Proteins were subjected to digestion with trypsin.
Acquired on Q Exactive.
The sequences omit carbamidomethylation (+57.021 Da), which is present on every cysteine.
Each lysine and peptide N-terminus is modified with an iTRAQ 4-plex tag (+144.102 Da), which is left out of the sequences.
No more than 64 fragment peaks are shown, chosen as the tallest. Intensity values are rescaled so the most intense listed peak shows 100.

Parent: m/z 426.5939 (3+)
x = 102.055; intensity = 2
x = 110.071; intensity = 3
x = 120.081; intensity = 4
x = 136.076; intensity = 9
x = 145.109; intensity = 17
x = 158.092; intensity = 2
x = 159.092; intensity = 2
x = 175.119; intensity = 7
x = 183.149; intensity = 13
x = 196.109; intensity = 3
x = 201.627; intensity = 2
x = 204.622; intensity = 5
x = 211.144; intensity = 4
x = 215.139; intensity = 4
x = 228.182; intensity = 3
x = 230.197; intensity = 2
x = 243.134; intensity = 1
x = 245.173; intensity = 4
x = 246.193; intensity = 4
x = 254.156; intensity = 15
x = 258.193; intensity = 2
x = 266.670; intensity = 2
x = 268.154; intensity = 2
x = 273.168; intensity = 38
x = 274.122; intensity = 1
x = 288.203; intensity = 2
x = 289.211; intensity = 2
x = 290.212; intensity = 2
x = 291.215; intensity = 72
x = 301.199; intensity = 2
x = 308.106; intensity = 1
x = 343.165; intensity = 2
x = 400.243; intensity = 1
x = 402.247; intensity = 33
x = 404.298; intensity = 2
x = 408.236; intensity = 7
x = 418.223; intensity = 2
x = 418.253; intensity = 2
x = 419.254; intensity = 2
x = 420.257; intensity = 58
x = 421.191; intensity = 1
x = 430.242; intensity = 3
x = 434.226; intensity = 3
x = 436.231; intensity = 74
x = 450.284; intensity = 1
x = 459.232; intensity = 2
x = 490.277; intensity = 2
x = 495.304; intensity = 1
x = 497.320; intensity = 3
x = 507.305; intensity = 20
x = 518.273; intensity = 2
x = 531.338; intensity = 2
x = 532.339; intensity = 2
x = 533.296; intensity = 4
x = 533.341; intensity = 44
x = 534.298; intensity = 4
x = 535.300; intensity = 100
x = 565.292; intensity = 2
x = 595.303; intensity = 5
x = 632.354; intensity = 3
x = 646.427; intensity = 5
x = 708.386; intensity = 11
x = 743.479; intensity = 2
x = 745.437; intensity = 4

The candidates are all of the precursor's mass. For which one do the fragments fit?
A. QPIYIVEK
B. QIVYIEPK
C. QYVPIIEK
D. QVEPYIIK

Option C. A count of matched b and y ions gives 3 for A, 2 for B, 10 for C and 3 for D.

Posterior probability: 99%
Ions assigned:
- y1 +K, 291.215
- y2 +E, 420.257
- y3 +I, 533.341
- y4 +I, 646.427
- y5 +P, 743.479
- b1 +Q, 273.168
- b2 +Y, 436.231
- b3 +V, 535.300
- b4 +P, 632.354
- b5 +I, 745.437
- y2-H2O, 402.247
- y2-H2O++, 201.627
- b2-H2O, 418.223
- b3-NH3, 518.273
- a1, 245.173
- a2, 408.236
- a3, 507.305
- int. PI-CO, 183.149
- int. PI, 211.144
- int. IE-CO, 215.139
- int. IE, 243.134
- imm. E, 102.055
- imm. Y, 136.076
- intact tag, 145.109